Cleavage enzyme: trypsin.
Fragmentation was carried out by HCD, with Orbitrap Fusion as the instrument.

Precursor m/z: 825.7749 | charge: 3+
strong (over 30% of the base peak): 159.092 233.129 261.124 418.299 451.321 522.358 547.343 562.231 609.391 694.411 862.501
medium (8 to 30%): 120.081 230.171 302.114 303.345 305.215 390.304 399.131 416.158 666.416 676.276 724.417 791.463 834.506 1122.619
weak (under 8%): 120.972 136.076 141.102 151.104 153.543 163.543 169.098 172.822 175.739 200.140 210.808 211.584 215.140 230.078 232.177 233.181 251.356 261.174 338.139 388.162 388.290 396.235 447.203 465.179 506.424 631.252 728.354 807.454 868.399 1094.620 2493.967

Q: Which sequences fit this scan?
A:
1) (+304.21)-LEFPAPYWDNITDSAK(+304.21) (99%)

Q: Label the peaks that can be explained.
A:
862.50: b5
694.41: b3
547.34: b2
451.32: y1
159.09: imm. W
233.13: int(PY-CO)
609.39: y3
562.23: int(PYWD)
261.12: int(PY)
522.36: y2
418.30: b1
305.22: intact tag
834.51: a5
666.42: a3
724.42: y4
390.30: a1
791.46: b4
1122.62: b7
302.11: int(WD)
120.08: imm. F
416.16: int(WDN)
676.28: int(PYWDN)
136.08: imm. Y
169.10: int(PA)
141.10: int(PA-CO)
807.45: y5-H2O
215.14: int(IT)
447.20: int(PYW)
1094.62: a7
465.18: int(YWD)
230.08: int(DN)

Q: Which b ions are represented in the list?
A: b1, b2, b3, b4, b5 and b7.

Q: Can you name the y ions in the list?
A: y1, y2, y3 and y4.